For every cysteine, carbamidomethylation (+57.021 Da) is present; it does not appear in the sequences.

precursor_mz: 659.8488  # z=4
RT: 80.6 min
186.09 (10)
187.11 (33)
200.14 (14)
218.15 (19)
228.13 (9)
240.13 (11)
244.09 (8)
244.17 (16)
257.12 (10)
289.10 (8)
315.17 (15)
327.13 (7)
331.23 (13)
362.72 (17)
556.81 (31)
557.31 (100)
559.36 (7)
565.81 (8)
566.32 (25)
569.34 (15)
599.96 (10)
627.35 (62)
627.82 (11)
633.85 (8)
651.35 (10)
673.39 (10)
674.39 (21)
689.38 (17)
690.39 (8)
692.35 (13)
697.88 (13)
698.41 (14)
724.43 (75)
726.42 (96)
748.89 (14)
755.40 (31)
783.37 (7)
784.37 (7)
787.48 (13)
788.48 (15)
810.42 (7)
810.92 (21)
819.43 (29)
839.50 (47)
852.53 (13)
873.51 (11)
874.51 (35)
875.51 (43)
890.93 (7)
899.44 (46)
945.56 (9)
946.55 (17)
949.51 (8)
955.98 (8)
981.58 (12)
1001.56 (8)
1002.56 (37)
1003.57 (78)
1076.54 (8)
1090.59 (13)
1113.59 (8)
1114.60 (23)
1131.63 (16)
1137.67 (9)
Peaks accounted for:
mz,ion
724.43,y6
362.72,y6 2+
852.53,y7 +K
981.58,y8 +E
1137.67,y10 +GV
569.34,y10 2+
633.85,y11 2+ +E
697.88,y12 2+ +Q
755.40,y13 2+ +D
819.43,y14 2+ +Q
899.44,y15 2+ +C
599.96,y15 3+
955.98,y16 2+ +L
627.35,b5
726.42,b6 +V
839.50,b7 +L
689.38,y12-NH3 2+
810.42,y14-H2O 2+
810.92,y14-NH3 2+
890.93,y15-NH3 2+
244.09,int. QD
289.10,int. CQ
Candidates:
* LRDIEVLCQDQEGVEKPPIIER	0.99
Calculated monoisotopic mass: 2635.3640 Da; Precursor mass error: +0.8 ppm; Share of listed intensity explained: 42%; Bonds covered: 11 of 21; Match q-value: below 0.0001; From protein: Microtubule-associated protein RP/EB family member 1 (NEMVEDRAFT_v1g196354, A7RFB4); Taxon: Nematostella vectensis
Probably co-isolated: SVQGASLDNILAK, charge 2, m/z 658.36; its peaks: b2 187.11, y2 218.15, b3 315.17, y3 331.23, y6 673.39, y8 873.51, y10 1001.56

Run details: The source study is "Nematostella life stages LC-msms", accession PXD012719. The sample was prepared from Nematostella vectensis. The digesting enzyme was trypsin. The measurements used Q Exactive as the mass spectrometer and HCD for fragmentation.